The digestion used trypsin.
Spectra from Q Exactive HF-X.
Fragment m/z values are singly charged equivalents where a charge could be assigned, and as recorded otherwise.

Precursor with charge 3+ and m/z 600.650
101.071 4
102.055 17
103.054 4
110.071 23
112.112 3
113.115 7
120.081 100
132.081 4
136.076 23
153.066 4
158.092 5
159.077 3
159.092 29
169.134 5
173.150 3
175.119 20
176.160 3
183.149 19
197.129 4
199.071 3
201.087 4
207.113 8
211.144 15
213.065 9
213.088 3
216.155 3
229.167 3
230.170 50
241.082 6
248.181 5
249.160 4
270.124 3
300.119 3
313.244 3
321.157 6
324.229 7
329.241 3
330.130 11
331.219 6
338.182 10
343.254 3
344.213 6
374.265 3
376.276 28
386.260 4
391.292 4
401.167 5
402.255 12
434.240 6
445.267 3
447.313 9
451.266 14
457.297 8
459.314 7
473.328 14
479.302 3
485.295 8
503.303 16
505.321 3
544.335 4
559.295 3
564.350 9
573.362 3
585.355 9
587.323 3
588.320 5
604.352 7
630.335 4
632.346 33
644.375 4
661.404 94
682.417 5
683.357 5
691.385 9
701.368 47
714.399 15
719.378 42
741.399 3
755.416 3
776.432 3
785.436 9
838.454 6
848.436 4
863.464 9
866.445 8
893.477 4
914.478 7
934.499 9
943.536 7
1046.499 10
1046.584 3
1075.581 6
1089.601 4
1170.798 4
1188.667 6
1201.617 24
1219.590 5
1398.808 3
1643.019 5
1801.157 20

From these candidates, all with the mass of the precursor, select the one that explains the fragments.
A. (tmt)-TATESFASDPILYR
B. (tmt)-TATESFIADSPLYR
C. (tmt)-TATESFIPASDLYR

A ((tmt)-TATESFASDPILYR). Looking at matched b and y ions, we get 14 for A, 10 for B and 10 for C.

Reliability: 99%
Matched peaks: 120.081 is Imm-F; 661.404 is y5+; 230.170 is whole tag; 701.368 is b5-H2O+; 719.378 is b5+; 632.346 is b4+; 136.076 is Imm-Y; 175.119 is y1+; 183.149 is int. PI-CO; 102.055 is Imm-E; 503.303 is b3+; 211.144 is int. PI; 451.266 is y3+; 402.255 is b2+; 338.182 is y2+; 691.385 is a5+; 564.350 is y4+; 863.464 is y7+; 934.499 is y8+; 866.445 is b6+; 485.295 is b3-H2O+; 604.352 is a4+; 324.229 is int. PIL; 331.219 is b1+; 321.157 is y2-NH3+; 434.240 is y3-NH3+; 838.454 is a6+; 158.092 is y1-NH3+; 644.375 is y5-NH3+; 848.436 is b6-H2O+; 300.119 is int. SDP; 776.432 is y6+; 213.088 is int. DP; 159.077 is int. AS